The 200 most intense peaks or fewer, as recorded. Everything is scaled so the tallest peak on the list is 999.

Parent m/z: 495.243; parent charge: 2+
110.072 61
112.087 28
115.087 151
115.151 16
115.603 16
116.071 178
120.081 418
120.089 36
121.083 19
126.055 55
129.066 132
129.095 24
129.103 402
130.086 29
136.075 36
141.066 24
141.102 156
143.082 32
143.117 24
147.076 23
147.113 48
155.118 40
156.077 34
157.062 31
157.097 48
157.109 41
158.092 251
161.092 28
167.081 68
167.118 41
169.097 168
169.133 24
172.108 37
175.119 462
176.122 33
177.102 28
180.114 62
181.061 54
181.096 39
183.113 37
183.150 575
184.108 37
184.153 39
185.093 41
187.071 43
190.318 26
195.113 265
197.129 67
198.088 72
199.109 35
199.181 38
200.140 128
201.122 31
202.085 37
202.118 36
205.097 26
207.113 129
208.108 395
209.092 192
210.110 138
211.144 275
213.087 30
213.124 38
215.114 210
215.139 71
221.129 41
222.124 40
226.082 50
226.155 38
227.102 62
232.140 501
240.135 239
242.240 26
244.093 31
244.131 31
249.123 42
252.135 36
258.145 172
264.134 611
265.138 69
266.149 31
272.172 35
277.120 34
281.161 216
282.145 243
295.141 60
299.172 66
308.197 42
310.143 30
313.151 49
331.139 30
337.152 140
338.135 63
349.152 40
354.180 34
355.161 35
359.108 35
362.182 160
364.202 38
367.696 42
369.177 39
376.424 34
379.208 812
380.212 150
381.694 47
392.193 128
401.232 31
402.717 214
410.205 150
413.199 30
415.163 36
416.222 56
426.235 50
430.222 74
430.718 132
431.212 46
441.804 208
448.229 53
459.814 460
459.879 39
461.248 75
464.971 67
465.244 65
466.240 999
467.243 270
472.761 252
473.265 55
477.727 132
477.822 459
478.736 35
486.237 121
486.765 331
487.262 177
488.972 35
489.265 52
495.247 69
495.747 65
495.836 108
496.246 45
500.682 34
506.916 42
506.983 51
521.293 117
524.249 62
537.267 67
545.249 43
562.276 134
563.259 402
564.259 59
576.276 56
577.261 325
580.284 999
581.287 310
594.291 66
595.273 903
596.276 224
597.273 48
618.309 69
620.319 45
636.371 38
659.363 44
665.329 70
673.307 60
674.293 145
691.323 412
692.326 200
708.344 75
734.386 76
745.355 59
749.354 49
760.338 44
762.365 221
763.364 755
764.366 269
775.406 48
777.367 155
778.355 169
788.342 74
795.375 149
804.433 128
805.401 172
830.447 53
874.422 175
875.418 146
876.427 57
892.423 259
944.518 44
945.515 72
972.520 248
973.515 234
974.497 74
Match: PPSQNSFGR
Certainty: very strong
Modifications: none
Elemental formula: C42H64N14O14
Bonds covered: 8 of 8
From protein: Break repair meiotic recombinase recruitment factor 1 (BRME1, Q0VDD7)
Residues: 93-101
Measured neutral mass: 988.471 Da
Ion assignments: 175.119 = y1 +R, 232.140 = y2 +G, 379.208 = y3 +F, 466.240 = y4 +S, 580.284 = y5 +N, 708.344 = y6 +Q, 795.375 = y7 +S, 892.423 = y8 +P, 195.113 = b2 +PP, 282.145 = b3 +S, 410.205 = b4 +Q, 524.249 = b5 +N, 157.109 = y1-H2O, 158.092 = y1-NH3, 215.114 = y2-NH3, 362.182 = y3-NH3, 448.229 = y4-H2O, 562.276 = y5-H2O, 563.259 = y5-NH3, 691.323 = y6-NH3, 777.367 = y7-H2O, 778.355 = y7-NH3, 874.422 = y8-H2O, 177.102 = b2-H2O, 264.134 = b3-H2O, 392.193 = b4-H2O, 167.118 = a2, 486.237 = prec-H2O²⁺, 495.247 = prec²⁺, 157.097 = internal-PS-CO, 167.081 = internal-PS-H2O, 185.093 = internal-PS, 205.097 = internal-FG, 295.141 = internal-PSQ-H2O, 313.151 = internal-PSQ, 331.139 = internal-NSF-H2O, 349.152 = internal-NSF, 112.087 = R-NH3 immonium, 120.081 = F immonium, 121.083 = F immonium M+1, 176.122 = y1 M+1, 265.138 = b3-H2O M+1, 380.212 = y3 M+1, 467.243 = y4 M+1, 495.747 = prec²⁺ M+1, 496.246 = prec²⁺ M+2, 564.259 = y5-NH3 M+1, 581.287 = y5 M+1, 692.326 = y6-NH3 M+1, 875.418 = y8-H2O M+1, 876.427 = y8-H2O M+2

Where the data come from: The analysed material came from Homo sapiens. MS2 fragmentation method: HCD.